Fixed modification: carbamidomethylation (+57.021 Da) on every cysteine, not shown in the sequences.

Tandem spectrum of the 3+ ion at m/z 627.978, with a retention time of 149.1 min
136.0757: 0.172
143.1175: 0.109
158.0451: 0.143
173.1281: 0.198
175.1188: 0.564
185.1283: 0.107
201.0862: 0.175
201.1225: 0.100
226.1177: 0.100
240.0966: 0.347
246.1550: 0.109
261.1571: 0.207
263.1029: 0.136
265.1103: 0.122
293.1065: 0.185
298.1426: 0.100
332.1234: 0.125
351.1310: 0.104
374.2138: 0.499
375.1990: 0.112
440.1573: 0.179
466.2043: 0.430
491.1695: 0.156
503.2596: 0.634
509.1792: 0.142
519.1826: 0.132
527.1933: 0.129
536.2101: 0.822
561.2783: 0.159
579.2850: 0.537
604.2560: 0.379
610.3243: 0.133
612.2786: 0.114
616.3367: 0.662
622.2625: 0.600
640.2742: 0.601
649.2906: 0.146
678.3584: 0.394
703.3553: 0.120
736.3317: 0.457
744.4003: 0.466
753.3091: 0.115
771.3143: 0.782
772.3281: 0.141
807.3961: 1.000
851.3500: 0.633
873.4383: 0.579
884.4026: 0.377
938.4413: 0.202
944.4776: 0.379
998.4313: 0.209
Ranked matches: {"[Acetyl]-HSQALVEMAEQLEQAR": 0.70}
Observed mass: 1880.912 Da
Explained peaks: 175.1188 is y1; 185.1283 is int. AL; 201.0862 is int. AE; 246.1550 is y2; 374.2138 is y3; 466.2043 is b4; 503.2596 is y4; 561.2783 is b5-H2O; 579.2850 is b5; 616.3367 is y5; 678.3584 is b6; 744.4003 is y6; 807.3961 is b7; 873.4383 is y7; 938.4413 is b8; 944.4776 is y8

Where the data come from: The sample under study is from Mus musculus. Sample conditions: material: whole brain lysate immunoprecipitate; treatment: anti-Gαo IP, GTPγS; dose: 100 µM nucleotide; extract: gel plug in-gel tryptic digest. Digestion protease: trypsin. Instrument | Q Exactive Plus.